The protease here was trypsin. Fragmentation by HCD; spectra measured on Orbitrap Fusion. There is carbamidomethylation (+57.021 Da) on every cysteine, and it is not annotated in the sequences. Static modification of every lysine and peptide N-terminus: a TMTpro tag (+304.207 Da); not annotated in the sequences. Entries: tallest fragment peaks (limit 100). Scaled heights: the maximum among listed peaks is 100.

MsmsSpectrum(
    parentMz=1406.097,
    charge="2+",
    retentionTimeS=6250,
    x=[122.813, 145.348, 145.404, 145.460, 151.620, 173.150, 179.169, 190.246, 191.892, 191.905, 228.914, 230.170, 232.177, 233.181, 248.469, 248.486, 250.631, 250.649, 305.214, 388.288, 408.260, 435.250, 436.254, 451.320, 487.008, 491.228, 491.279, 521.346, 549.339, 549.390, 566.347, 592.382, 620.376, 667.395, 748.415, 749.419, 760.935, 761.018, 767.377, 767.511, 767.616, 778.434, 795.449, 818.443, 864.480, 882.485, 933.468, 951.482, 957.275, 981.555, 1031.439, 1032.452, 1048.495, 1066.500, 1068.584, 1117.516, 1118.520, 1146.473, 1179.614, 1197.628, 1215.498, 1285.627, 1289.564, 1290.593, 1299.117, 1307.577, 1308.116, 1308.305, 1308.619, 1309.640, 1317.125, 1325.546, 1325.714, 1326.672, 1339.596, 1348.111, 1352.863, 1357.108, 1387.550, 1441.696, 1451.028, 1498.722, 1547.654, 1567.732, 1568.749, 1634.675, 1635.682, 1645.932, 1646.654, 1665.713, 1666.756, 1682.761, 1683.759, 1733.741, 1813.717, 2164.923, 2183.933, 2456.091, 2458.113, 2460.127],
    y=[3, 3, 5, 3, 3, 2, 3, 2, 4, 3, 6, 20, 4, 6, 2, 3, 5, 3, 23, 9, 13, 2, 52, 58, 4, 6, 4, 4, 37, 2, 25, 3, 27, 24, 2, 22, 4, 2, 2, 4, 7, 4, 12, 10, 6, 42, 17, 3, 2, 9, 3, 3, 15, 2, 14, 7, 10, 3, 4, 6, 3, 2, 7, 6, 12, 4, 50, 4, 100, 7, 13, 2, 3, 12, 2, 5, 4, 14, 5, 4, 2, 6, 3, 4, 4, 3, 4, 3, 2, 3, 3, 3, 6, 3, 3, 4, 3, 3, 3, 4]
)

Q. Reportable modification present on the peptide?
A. Yes, modified as follows: phosphorylation on S5 and phosphorylation on S8.

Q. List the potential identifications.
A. MLAES[Phospho]DDS[Phospho]GDEESVSQTDK
Certainty: firm
Close rivals: none

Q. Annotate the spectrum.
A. y1 451.32 | y2 566.35 | y3 667.40 | y4 795.45 | y5 882.49 | y6 981.56 | y7 1068.58 | y8 1197.63 | y9 1326.67 | y10 1441.70 | y11 1498.72 | y12 1665.71 | b1 436.25 | b2 549.34 | b3 620.38 | b4 749.42 | b6 1031.44 | b7 1146.47 | y5-H2O 864.48 | y8-H2O 1179.61 | y9-NH3 1309.64 | y12-H3PO4 1567.73 | y13-H3PO4 1682.76 | b5-H3PO4 818.44 | b6-H3PO4 933.47 | b7-H3PO4 1048.50 | b8-H3PO4 1215.50 | b10-H3PO4 1387.55 | a1 408.26 | a2 521.35 | a3 592.38 | parent-H3PO4++ 1357.11 | cleaved tag 305.21 | y12-H3PO4 iso1 1568.75 | y13-H3PO4 iso1 1683.76

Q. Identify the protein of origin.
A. Oxysterol-binding protein 1 (Osbp, Q3B7Z2), residues 184 to 202.